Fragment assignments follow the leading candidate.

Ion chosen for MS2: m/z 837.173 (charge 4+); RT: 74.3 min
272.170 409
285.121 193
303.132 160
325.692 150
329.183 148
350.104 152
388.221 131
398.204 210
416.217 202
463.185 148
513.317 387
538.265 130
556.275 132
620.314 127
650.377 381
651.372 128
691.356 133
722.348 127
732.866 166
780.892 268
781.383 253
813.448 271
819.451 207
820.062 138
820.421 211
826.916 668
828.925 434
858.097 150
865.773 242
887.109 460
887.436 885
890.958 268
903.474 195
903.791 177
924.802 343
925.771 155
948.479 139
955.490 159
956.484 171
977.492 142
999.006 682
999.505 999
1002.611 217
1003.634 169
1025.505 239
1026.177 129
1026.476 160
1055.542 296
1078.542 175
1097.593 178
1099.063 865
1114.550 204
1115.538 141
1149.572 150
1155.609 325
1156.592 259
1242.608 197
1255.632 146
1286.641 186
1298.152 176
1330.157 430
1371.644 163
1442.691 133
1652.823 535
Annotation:
272.170	y2 +PR
513.317	y5 +GAI
650.377	y6 +H
325.692	y6²⁺
813.448	y7 +Y
1114.550	y9 +DW
1242.608	y10 +Q
1371.644	y11 +E
1442.691	y12 +A
1652.823	y14 +PL
826.916	y14²⁺
890.958	y15²⁺ +K
955.490	y16²⁺ +E
999.006	y17²⁺ +S
1055.542	y18²⁺ +I
1099.063	y19²⁺ +S
1155.609	y20²⁺ +I
1286.641	y22²⁺ +DM[Oxidation]
858.097	y22³⁺
1330.157	y23²⁺ +S
887.109	y23³⁺
924.802	y24³⁺ +L
948.479	y25³⁺ +A
977.492	y26³⁺ +S
329.183	b4
416.217	b5 +S
1149.572	b12
1025.505	b29³⁺
1298.152	y23-CH4SO²⁺
398.204	b5-H2O
556.275	b7-H2O
887.436	b18-NH3²⁺
388.221	a5
303.132	GSSA internal
350.104	SDM[Oxidation] internal
999.505	y17²⁺ iso1
Best hit: SALGSSALSDM[Oxidation]ISISEKPLAEQDWYHGAIPR
How sure: 0.99
Calculated mass: 3344.6347 Da
Intensity explained: 69%
Cleavages seen: 21 of 30
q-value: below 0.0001
Protein: Tyrosine-protein kinase Fer (FER, P16591)
Precursor neutral mass: 3344.663 Da

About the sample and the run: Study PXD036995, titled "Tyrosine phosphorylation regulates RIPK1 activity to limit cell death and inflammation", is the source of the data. Sample origin: Homo sapiens. The study asks how tyrosine phosphorylation of RIPK1 regulates TNF-induced cell death and inflammation. For the proteomics part, Flag-tagged human RIPK1 was overexpressed in HEK293T cells and immunoprecipitated to identify associated proteins, including candidate kinases, by LC-MS/MS of excised gel bands. Conditions of this sample: strain: HEK293T; material: cells; genotype: overexpression of Flag-tagged human RIPK1; treatment: anti-Flag pull-down of Flag-RIPK1; extract: anti-Flag immunoprecipitate, in-gel tryptic digest. Protease used: trypsin. Spectra were recorded on Orbitrap Fusion using HCD fragmentation.